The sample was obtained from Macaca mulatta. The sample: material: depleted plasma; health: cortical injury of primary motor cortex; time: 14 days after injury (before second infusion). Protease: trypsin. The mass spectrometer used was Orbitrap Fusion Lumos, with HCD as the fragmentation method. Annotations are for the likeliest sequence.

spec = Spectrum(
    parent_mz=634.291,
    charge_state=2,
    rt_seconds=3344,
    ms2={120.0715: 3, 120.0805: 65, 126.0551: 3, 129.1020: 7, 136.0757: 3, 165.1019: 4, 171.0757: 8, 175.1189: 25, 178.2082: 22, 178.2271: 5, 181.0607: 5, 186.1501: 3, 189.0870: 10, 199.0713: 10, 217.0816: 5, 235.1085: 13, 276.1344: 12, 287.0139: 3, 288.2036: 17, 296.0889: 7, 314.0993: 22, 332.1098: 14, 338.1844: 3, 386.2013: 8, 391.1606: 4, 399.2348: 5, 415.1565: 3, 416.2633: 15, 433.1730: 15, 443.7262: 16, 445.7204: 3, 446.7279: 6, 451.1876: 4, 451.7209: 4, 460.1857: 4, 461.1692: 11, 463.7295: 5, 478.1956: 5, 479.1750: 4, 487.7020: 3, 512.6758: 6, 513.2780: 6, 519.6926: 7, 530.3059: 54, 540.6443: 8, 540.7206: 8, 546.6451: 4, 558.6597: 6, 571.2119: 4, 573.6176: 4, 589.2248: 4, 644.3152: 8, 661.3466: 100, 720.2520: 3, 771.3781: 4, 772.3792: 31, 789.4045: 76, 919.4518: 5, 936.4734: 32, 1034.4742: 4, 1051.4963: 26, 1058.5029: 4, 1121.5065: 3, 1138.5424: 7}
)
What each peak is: -
Proposed sequence: not identified
Precursor neutral mass: 1266.567 Da